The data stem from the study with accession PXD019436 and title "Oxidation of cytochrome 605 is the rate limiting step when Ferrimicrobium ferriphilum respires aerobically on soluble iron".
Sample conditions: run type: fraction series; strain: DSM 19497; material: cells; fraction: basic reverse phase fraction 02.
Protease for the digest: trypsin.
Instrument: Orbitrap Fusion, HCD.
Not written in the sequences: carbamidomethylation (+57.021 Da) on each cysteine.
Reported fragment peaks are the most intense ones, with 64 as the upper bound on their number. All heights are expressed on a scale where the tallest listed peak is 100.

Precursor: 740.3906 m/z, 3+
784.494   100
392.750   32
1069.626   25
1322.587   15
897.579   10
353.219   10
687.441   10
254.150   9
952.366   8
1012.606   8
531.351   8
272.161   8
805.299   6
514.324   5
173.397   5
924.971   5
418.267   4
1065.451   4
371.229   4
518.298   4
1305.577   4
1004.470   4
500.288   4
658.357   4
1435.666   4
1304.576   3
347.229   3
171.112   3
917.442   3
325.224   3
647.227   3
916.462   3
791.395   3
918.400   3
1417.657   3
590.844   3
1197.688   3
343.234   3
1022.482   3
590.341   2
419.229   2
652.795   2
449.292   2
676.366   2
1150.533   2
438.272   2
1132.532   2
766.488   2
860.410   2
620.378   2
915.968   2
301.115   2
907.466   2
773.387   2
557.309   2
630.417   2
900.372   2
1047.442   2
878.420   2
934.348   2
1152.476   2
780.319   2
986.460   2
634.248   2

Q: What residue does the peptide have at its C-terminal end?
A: It is lysine (K).

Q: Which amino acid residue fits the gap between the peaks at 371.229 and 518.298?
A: The spacing comes out at 147.069. That corresponds to phenylalanine (F), residue mass 147.068.

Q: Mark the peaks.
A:
- 171.112: b2
- 254.150: b3-H2O
- 272.161: b3
- 301.115: internal QGD
- 343.234: a4
- 347.229: y3
- 353.219: b4-H2O
- 371.229: b4
- 392.750: y8^2
- 418.267: y4
- 419.229: internal ATVF
- 438.272: internal PGVLA
- 449.292: y9^2
- 500.288: b5-H2O
- 514.324: y5-NH3
- 518.298: b5
- 531.351: y5
- 557.309: b6-H2O
- 590.341: y12-H2O^2
- 590.844: y12-H2O^2+i
- 630.417: y6
- 658.357: b7-H2O
- 676.366: b7
- 687.441: y7
- 766.488: y8-H2O
- 773.387: b8-H2O
- 784.494: y8
- 791.395: b8
- 860.410: b9-H2O
- 878.420: b9
- 897.579: y9
- 915.968: y19-H2O^2
- 916.462: y19-NH3^2
- 917.442: b10-H2O
- 924.971: y19^2
- 1004.470: b11-H2O
- 1012.606: y10
- 1022.482: b11
- 1069.626: y11
- 1132.532: b12-H2O
- 1150.533: b12
- 1197.688: y12
- 1304.576: b14-H2O
- 1305.577: b14-H2O+i
- 1322.587: b14
- 1417.657: b15-H2O
- 1435.666: b15

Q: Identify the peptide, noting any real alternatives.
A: VATVFGTDSGSQGDLPGVLASLK (confident)

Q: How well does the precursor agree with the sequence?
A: The m/z should be 740.3900 in theory, so the error is +0.8 ppm.

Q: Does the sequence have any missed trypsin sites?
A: It has none.